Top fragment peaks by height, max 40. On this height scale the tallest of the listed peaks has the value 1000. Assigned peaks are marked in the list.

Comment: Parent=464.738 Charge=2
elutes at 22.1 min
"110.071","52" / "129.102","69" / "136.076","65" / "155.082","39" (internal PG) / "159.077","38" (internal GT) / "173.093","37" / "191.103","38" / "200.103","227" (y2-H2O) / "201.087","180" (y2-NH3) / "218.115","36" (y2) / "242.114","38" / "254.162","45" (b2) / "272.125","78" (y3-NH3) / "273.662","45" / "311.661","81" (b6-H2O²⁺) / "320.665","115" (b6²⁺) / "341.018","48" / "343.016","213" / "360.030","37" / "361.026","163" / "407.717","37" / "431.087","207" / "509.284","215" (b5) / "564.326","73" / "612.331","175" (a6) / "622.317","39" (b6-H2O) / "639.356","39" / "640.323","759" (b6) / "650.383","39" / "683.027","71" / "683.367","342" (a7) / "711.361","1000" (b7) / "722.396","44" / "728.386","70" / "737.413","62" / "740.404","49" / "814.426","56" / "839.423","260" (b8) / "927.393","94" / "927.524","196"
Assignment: RPPGTMAQA
Reliability: secure, 99%
Calculated mass: 927.4596 Da; Intensity explained: 66%; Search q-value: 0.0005; Source protein: Cadherin-related family member 5 (CDHR5, Q9HBB8); Residues: 19-27; Species: Homo sapiens

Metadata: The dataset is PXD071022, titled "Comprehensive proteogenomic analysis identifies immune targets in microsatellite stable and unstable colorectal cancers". The sample derives from Homo sapiens. The sample: material: primary tumor tissue (large intestine); clinical group: mucinous adenocarcinoma; extract: HLA class I peptides (W6/32 immunoprecipitation). No enzymatic digestion preceded the measurement of these peptides. The instrument in this experiment was Orbitrap Ascend.